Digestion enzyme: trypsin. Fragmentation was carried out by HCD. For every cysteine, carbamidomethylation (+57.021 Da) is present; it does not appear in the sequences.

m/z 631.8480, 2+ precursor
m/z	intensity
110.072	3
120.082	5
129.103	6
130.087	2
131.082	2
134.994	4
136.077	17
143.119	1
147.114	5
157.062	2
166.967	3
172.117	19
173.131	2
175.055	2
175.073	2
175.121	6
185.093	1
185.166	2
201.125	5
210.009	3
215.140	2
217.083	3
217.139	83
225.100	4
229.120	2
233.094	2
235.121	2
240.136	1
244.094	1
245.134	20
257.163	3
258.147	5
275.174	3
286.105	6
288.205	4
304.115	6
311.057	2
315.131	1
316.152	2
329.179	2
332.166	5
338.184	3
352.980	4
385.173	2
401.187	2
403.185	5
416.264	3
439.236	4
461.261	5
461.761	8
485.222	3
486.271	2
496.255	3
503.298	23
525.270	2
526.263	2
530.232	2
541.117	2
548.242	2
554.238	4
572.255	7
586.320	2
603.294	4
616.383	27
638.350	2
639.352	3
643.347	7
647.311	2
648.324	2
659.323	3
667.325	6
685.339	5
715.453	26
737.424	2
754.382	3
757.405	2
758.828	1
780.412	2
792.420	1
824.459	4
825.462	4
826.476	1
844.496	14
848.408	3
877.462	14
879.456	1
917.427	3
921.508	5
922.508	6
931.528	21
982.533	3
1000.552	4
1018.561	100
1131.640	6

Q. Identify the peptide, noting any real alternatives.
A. MISSQ[Deamidated]VISQLR
Certainty: secure
Other contenders: -

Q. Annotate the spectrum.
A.
* 175.121 = y1
* 288.205 = y2
* 416.264 = y3
* 503.298 = y4
* 616.383 = y5
* 715.453 = y6
* 844.496 = y7
* 931.528 = y8
* 1018.561 = y9
* 1131.640 = y10
* 245.134 = b2
* 332.166 = b3
* 548.242 = b5
* 647.311 = b6
* 486.271 = y4-NH3
* 1000.552 = y9-H2O
* 401.187 = b4-H2O
* 530.232 = b5-H2O
* 217.139 = a2
* 157.062 = internal SS-H2O
* 173.131 = internal IS-CO
* 175.073 = internal SS
* 201.125 = internal IS
* 217.083 = internal SQ[Deamidated]
* 229.120 = internal Q[Deamidated]V
* 286.105 = internal SSQ[Deamidated]-H2O
* 304.115 = internal SSQ[Deamidated]
* 316.152 = internal SQ[Deamidated]V
* 403.185 = internal SSQ[Deamidated]V

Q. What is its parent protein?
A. Cytoplasmic dynein 2 heavy chain 1 (DYNC2H1, Q8NCM8), residues 4009 to 4019.